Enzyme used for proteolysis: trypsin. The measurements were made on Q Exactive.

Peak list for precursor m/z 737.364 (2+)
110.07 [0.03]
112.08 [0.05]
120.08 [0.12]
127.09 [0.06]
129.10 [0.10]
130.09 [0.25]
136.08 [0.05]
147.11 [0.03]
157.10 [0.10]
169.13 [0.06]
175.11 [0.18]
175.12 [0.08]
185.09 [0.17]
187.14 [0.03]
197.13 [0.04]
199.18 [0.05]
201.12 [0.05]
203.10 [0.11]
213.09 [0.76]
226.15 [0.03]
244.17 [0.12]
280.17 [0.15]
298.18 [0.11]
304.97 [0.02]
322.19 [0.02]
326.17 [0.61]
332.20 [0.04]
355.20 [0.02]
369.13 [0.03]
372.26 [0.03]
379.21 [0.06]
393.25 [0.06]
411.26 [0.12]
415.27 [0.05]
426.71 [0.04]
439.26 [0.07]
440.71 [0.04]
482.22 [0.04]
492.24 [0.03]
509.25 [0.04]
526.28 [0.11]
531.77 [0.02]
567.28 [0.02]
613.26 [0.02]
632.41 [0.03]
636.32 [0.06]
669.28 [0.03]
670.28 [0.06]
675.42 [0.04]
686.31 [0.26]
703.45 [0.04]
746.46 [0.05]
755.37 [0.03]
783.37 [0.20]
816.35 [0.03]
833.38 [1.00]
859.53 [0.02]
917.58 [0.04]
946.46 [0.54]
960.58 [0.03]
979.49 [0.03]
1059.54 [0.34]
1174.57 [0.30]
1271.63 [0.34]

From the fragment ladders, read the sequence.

The precursor at m/z 737.364 with charge 2+ has a neutral mass of 1472.713 Da.

y series, read from the C-terminus, beginning at water plus a proton (19.018):
y1 175.12: +156.10 = R
y2 322.19: +147.07 = F
y3 379.21: +57.02 = G
y4 526.28: +147.07 = F
y5 686.31: +160.03 = C(+57.02)
y6 833.38: +147.07 = F
y7 946.46: +113.08 = L/I
y8 1059.54: +113.08 = L/I
y9 1174.57: +115.03 = D
y10 1271.63: +97.06 = P
Remaining mass between the last y ion and MH+: 202.09 = maybe A + M, or T + T; order not shown

These steps get as far as (202.09 Da)PDLLFC(cam)FGFR, leaving the gaps open. Each L may be isoleucine.

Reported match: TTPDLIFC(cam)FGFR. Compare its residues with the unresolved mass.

TT accounts for the 202.09 gap (calc. 202.095).
The whole peptide comes to 1472.712 Da, against 1472.713 measured.

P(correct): 99%
Identified fragments:
120.08: immonium F
175.11: a2
175.12: y1
185.09: b2-18
203.10: b2
213.09: int. PD
322.19: y2
326.17: int. PDL
379.21: y3
439.26: int. PDLI
509.25: y4-17
526.28: y4
669.28: y5-17
686.31: y5
816.35: y6-17
833.38: y6
946.46: y7
1059.54: y8
1174.57: y9
1271.63: y10